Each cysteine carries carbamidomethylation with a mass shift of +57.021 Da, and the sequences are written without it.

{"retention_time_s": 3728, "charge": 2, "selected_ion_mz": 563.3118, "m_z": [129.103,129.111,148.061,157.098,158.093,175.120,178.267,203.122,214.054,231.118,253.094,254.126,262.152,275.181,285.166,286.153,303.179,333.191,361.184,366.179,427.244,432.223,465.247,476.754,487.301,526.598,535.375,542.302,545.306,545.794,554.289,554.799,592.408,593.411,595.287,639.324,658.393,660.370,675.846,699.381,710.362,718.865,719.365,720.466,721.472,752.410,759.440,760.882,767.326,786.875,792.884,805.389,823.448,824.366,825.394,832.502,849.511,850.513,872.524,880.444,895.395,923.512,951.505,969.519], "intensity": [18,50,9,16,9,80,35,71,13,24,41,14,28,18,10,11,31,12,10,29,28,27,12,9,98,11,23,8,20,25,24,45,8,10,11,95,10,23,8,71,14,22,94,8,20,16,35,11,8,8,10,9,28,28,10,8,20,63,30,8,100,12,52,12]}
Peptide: GVNRPDIAQR
Probability: 0.99
Modified residues: none
Calculated monoisotopic mass: 1124.6051 Da
Intensity explained: 37%
Backbone bonds with an ion: 6 of 9
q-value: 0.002
Protein match: Probable quinone oxidoreductase protein (RHE_CH01141, Q2KB38)
Protein positions: 44-53
Species: Rhizobium etli
Neutral mass: 1124.609 Da
Specificity: one end was not made by the enzyme
Order not fixed by the main ion series: G1-V2, N3-R4, P5-D6
Ions assigned:
m/z 175.12: y_1
m/z 303.18: y_2
m/z 487.30: y_4
m/z 699.38: y_6
m/z 969.52: y_8
m/z 157.10: b_2
m/z 427.24: b_4
m/z 639.32: b_6
m/z 752.41: b_7
m/z 823.45: b_8
m/z 951.51: b_9
m/z 158.09: y_1-17
m/z 286.15: y_2-17
m/z 476.75: y_8-17^2
m/z 129.10: a_2
m/z 923.51: a_9
m/z 554.80: prec-17^2

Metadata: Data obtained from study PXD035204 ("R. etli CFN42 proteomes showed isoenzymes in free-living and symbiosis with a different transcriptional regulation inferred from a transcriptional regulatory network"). The sample material stems from Rhizobium etli CFN 42. Sample details: strain: CFN42; material: bacteroids from root nodules; setting: symbiosis with Phaseolus vulgaris; time: 18 days post-inoculation. Proteins were proteolysed with trypsin. Data were collected with HCD fragmentation on LTQ.